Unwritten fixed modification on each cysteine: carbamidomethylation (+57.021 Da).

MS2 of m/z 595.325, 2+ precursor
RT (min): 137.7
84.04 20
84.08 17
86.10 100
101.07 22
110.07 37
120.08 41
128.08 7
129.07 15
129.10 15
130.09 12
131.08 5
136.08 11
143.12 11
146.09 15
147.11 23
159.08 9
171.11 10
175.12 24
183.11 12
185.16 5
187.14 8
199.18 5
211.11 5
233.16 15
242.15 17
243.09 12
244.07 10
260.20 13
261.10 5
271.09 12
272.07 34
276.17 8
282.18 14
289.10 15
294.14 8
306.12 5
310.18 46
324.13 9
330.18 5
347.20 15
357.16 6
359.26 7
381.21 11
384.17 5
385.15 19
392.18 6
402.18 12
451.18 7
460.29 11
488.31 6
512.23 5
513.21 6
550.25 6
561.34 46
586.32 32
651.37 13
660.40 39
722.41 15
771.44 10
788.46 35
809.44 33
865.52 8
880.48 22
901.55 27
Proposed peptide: [Gln->pyro-Glu]-QVVASAYEVIK, 99%
Mods: cyclisation to pyroglutamate on the N-terminus
Formula: C55H88N12O17
Explained intensity: 44%
Precursor neutral mass: 1188.635 Da
Ions assigned:
a1 84.04
immonium K-NH3 84.08
immonium L/I 86.10
immonium Q 101.07
y1-H2O 129.10
y1-NH3 130.09
immonium Y 136.08
y1 147.11
a2 183.11
b2 211.11
y2 260.20
a3 282.18
b3 310.18
y3 359.26
b4 381.21
int. YEV 392.18
int. SAYE 451.18
y4 488.31
parent-H2O++ 586.32
y5 651.37
y6 722.41
y7 809.44
y8 880.48

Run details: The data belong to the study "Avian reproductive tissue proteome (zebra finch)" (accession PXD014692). The sample derives from Taeniopygia guttata. Sample details: run type: fraction series; extract: RIPA buffer protein extract, SDS-PAGE in-gel tryptic digest. The protein sample was treated with trypsin for digestion. Tandem mass spectra were obtained on Q Exactive by means of HCD fragmentation.